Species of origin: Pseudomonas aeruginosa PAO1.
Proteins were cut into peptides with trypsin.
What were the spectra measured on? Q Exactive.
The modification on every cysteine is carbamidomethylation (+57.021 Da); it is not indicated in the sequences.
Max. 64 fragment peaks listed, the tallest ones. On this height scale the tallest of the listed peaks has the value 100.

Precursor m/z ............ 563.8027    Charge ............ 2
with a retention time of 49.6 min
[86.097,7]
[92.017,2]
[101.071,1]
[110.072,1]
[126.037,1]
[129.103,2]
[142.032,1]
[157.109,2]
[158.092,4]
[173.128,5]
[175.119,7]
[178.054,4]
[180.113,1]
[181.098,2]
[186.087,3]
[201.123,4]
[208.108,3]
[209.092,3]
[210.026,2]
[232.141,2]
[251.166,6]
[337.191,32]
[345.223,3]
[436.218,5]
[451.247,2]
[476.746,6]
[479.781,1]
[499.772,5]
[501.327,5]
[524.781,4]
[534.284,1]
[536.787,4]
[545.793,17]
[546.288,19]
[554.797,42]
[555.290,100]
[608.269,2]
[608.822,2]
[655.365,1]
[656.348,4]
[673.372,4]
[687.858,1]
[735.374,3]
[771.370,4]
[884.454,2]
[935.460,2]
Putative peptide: QPLDGDRLGR (very high)
Modified residues: none; Formula: C46H79N17O16; Precursor mass error: +1.6 ppm; Share of listed intensity explained: 74%; Backbone bonds with an ion: 7 of 9; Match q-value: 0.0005; Source protein: Probable non-ribosomal peptide synthetase (PA2402, Q9I179); Position in protein: 1128-1137; Protein's organism: Pseudomonas aeruginosa; Order taken from the database: L3-D4, G5-D6
Assigned peaks: y1 at 175.12, y2 at 232.14, y3 at 345.22, y4 at 501.33, y6 at 673.37, y6²⁺ at 337.19, y8²⁺ at 451.25, y9²⁺ at 499.77, b9²⁺ at 476.75, y1-H2O at 157.11, y1-NH3 at 158.09, y6-H2O at 655.37, y6-NH3 at 656.35, y7-NH3 at 771.37, y8-NH3 at 884.45, b2-H2O at 208.11, b2-NH3 at 209.09, b4-H2O at 436.22, b6-H2O at 608.27, b9-NH3 at 935.46, a1 at 101.07, p-H2O²⁺ at 554.80, p-NH3²⁺ at 555.29, imm L/I at 86.10